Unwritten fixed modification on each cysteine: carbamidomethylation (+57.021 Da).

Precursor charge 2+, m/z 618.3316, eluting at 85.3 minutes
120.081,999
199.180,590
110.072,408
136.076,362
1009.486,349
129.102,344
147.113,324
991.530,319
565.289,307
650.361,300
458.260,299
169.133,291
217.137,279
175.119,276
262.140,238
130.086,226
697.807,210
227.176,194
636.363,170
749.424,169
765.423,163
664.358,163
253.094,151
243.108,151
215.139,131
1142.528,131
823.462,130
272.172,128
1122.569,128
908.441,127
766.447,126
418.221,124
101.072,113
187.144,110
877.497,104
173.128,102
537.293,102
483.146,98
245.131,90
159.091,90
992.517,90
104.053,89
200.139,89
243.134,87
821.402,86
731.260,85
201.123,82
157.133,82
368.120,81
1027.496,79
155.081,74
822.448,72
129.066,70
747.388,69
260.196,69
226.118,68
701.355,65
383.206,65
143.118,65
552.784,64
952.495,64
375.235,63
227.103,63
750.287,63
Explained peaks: 101.072 -> immonium Q, 104.053 -> immonium M, 120.081 -> immonium F, 175.119 -> y1, 217.137 -> a2, 245.131 -> b2, 375.235 -> y3, 552.784 -> y9-H2O^2, 650.361 -> y5, 749.424 -> y6, 991.530 -> y8, 1122.569 -> y9
Possible sequences: {"IMNQVFQSLR": "99%"}
PTMs: none; Matched intensity: 27%; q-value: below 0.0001; Observed mass: 1234.649 Da; Residues whose order the peaks leave open: N3-Q4, F6-Q7, S8-L9

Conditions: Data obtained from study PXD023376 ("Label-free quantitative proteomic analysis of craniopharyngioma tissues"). The sample was prepared from Homo sapiens. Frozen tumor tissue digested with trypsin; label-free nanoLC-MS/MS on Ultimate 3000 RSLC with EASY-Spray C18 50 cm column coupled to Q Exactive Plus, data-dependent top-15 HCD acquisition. Sample conditions: material: tumor tissue; clinical group: adamantinomatous craniopharyngioma. Protease: trypsin. The instrument in this experiment was Q Exactive Plus; ions were fragmented by HCD.